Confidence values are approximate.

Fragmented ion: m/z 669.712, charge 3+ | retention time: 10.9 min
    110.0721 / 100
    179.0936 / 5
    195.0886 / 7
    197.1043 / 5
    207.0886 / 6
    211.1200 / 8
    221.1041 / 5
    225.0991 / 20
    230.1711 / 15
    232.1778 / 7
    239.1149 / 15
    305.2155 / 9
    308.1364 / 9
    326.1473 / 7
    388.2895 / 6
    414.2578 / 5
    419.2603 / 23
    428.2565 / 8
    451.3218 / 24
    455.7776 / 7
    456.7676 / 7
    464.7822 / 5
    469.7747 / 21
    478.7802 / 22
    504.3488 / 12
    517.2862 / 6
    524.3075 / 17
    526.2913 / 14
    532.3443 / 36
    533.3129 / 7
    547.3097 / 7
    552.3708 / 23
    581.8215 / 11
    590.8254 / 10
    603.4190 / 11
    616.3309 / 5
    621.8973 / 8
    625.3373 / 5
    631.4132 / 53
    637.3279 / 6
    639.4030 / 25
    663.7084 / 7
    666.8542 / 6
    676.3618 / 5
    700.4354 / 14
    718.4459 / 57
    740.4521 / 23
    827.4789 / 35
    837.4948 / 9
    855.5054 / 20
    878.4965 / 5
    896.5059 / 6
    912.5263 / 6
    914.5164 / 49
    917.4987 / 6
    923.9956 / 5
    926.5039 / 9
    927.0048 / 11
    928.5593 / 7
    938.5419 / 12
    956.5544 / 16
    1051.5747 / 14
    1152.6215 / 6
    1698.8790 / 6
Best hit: [TMTpro]-NLVSHTHSSTSTK[TMTpro]
Reliability: confident
PTMs: a TMTpro tag on the N-terminus and a TMTpro tag on K13; Formula: C73[13C]14H145N21[15N]4O28; Calculated mass: 2006.1042 Da; Backbone bonds with an ion: 12 of 12; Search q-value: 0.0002; Order not fixed by the main ion series: none
Identified fragments:
* 110.0721 = immonium H
* 197.1043 = int(SH-CO)
* 207.0886 = int(SH-H2O)
* 211.1200 = int(HT-CO)
* 221.1041 = int(HT-H2O)
* 225.0991 = int(SH)
* 239.1149 = int(HT)
* 305.2155 = whole tag
* 308.1364 = int(SHT-H2O)
* 326.1473 = int(SHT)
* 419.2603 = b1
* 428.2565 = b5 2+
* 451.3218 = y1
* 469.7747 = b6-H2O 2+
* 478.7802 = b6 2+
* 504.3488 = a2
* 517.2862 = y7-H2O 2+
* 526.2913 = y7 2+
* 532.3443 = b2
* 547.3097 = b7 2+
* 552.3708 = y2
* 581.8215 = b8-H2O 2+
* 590.8254 = b8 2+
* 603.4190 = a3
* 625.3373 = b9-H2O 2+
* 631.4132 = b3
* 639.4030 = y3
* 663.7084 = precursor-H2O 3+
* 700.4354 = b4-H2O
* 718.4459 = b4
* 740.4521 = y4
* 827.4789 = y5
* 837.4948 = b5-H2O
* 855.5054 = b5
* 896.5059 = y6-H2O
* 914.5164 = y6
* 928.5593 = a6
* 938.5419 = b6-H2O
* 956.5544 = b6
* 1051.5747 = y7
* 1152.6215 = y8

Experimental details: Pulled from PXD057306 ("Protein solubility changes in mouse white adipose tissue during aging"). The material is from Mus musculus. Sample details: run type: fraction series; material: white adipose tissue; fraction: basic pH reverse phase fraction 34. The peptides come from proteins digested with trypsin. The peptide ions were fragmented by HCD; the mass spectrometer was Q Exactive HF.